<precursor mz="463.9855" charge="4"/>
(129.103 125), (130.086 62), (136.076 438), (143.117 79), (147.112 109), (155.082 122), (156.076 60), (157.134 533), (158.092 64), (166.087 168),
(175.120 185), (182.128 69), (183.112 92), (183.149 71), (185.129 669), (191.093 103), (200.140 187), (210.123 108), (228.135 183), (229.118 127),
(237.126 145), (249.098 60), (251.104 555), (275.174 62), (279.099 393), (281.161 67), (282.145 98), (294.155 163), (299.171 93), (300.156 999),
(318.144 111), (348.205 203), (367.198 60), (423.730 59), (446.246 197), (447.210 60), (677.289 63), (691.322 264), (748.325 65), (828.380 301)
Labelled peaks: y1 +K (147.112), y8²⁺ (423.730), y1-H2O (129.103), y1-NH3 (130.086), y2-H2O (200.140), b6-H2O (677.289), b7-H2O (748.325)
Suggested sequence: EDAEHLAAVASGFHSLAK
Probability: 60%
Measured neutral mass: 1851.913 Da

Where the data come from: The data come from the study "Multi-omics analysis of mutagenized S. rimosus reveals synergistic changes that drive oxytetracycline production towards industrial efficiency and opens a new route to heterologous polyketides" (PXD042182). organism=Streptomyces rimosus subsp. rimosus. Sample conditions: material: cells. Cleaved with trypsin. Measurements were performed with Q Exactive HF as the instrument. The software merged each recognised isotope cluster into one peak at charge 1.